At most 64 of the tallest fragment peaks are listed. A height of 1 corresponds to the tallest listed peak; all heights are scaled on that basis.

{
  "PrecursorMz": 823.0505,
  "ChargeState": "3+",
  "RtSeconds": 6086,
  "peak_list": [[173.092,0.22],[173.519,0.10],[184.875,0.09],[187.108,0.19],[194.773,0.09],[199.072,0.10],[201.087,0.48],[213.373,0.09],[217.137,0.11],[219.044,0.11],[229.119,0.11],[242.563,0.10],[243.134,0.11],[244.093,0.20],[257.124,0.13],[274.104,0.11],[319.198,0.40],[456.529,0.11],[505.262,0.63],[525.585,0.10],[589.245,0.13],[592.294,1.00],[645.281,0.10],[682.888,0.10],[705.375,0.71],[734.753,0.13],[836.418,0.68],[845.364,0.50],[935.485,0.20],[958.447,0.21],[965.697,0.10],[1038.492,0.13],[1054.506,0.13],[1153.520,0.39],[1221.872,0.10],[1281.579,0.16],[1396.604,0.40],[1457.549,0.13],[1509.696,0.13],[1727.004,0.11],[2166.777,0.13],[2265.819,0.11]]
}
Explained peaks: 319.198 = y3, 505.262 = y5, 592.294 = y6, 705.375 = y7, 836.418 = y8, 935.485 = y9, 1038.492 = y10, 1153.520 = y11, 1281.579 = y13, 1396.604 = y14, 1509.696 = y15, 201.087 = b2, 589.245 = b6, 845.364 = b9, 958.447 = b10, 1054.506 = b11-NH3, 173.092 = a2, 219.044 = internal DC, 229.119 = internal LD, 244.093 = internal DGA, 257.124 = internal ANA, 274.104 = internal SGE
Candidate: AESSDVANAILDGADCVMLSGETAK, confident, 99%
Mods: none; Calculated monoisotopic mass: 2466.1254 Da; Error: +1.7 ppm; Intensity explained: 76%; Cleavages seen: 14 of 24; Measured neutral mass: 2466.130 Da; Residues the ladder does not order: A1-E2, S3-V6, A7-A9, G13-A14, G21-E22, T23-K25

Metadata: Protease for the digest: trypsin. MS used: Q Exactive.